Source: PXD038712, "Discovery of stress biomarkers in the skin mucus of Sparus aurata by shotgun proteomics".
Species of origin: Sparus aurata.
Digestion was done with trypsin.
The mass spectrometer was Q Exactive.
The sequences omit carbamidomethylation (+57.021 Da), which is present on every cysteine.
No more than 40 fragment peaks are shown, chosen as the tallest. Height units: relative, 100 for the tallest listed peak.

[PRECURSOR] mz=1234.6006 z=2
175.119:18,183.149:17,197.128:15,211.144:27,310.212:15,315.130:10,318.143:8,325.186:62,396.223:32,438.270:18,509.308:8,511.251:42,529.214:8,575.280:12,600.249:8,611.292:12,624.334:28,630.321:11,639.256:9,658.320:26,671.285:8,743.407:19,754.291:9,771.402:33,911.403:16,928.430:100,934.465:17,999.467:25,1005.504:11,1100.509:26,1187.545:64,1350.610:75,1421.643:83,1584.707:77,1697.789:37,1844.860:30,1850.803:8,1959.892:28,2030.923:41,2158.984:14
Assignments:
- y7, 928.430
- y12, 1421.643
- y13, 1584.707
- y11, 1350.610
- y10, 1187.545
- internal PVQ, 325.186
- internal LYAY, 511.251
- y17, 2030.923
- y14, 1697.789
- b7, 771.402
- internal PVQA, 396.223
- y15, 1844.860
- b6, 624.334
- y16, 1959.892
- b2, 211.144
- internal PVQADF, 658.320
- y9, 1100.509
- y8, 999.467
- a7, 743.407
- y1, 175.119
- b4, 438.270
- a2, 183.149
- y7-NH3, 911.403
- b3, 310.212
- internal PV, 197.128
- y18, 2158.984
- y4, 611.292
- internal QAD, 315.130
- b5, 509.308
- internal PGY, 318.143
Interpretation: IPVQADFLYAYSTAPGYYSWR (very strong, 99%)
PTMs: none
Calculated mass: 2467.1848 Da
Protein match: Caspase-3 (CASP3, A0A671VEE6)
Species: Sparus aurata
Measured neutral mass: 2467.187 Da